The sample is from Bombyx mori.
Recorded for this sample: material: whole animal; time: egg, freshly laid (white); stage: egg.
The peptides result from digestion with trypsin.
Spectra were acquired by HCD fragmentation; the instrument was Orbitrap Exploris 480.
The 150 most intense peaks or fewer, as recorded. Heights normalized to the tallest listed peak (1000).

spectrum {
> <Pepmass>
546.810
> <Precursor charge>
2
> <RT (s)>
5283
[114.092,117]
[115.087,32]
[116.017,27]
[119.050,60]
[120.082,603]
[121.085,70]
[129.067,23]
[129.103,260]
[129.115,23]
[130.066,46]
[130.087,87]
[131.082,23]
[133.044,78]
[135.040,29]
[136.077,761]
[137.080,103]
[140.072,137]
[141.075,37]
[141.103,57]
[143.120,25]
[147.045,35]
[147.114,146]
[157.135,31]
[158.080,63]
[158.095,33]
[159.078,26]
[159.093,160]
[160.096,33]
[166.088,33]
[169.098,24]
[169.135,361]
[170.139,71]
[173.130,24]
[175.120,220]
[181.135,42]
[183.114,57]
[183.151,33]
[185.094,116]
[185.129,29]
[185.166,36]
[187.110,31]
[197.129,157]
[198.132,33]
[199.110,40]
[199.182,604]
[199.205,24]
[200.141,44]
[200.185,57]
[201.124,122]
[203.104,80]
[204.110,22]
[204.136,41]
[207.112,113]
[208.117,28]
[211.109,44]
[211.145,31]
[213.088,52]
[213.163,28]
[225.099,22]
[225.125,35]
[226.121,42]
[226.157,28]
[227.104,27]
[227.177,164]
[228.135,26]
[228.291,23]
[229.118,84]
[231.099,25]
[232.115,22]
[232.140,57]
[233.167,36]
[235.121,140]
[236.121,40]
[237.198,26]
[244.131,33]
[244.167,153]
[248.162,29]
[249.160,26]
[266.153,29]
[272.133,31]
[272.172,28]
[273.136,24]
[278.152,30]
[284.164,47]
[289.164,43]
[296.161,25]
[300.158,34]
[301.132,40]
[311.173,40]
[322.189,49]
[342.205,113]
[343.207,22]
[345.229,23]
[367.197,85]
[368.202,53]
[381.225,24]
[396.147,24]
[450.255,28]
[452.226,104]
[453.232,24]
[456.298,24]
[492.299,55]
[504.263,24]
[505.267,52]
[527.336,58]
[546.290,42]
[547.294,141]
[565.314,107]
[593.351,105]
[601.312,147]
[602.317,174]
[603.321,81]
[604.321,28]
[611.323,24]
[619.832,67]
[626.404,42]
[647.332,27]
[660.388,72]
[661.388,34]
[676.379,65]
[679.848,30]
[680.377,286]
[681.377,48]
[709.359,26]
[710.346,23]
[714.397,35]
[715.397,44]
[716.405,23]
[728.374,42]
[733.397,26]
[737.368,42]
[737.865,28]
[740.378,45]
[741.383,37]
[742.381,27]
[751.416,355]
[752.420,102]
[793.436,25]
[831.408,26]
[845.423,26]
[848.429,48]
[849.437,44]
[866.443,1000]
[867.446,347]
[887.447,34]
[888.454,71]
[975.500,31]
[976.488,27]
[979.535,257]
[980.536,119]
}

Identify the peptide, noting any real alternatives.
  ILDASTFIGR, probability 99%

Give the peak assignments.
immonium F	120.082
immonium F+i	121.085
immonium R	129.115
internal-AS-CO	131.082
y1-NH3	158.095
internal-AS	159.078
y1	175.120
a2	199.182
a2+i	200.185
internal-LD-CO	201.124
b2	227.177
internal-LD	229.118
y2	232.140
internal-LDA	300.158
b3	342.205
b3+i	343.207
y3	345.229
y4	492.299
y5	593.351
y6	680.377
y6+i	681.377
y7	751.416
y7+i	752.420
y8-H2O	848.429
y8-H2O+i	849.437
y8	866.443
y8+i	867.446
y9	979.535
y9+i	980.536
Apparently also in the isolation window: ETPVSFC[Carbamidomethyl]VLPHYGK, charge 3, m/z 545.27; its peaks: y1 147.114, y2 204.136, b2 231.099, y3 367.197, y4 504.263, y5 601.312, y6 714.397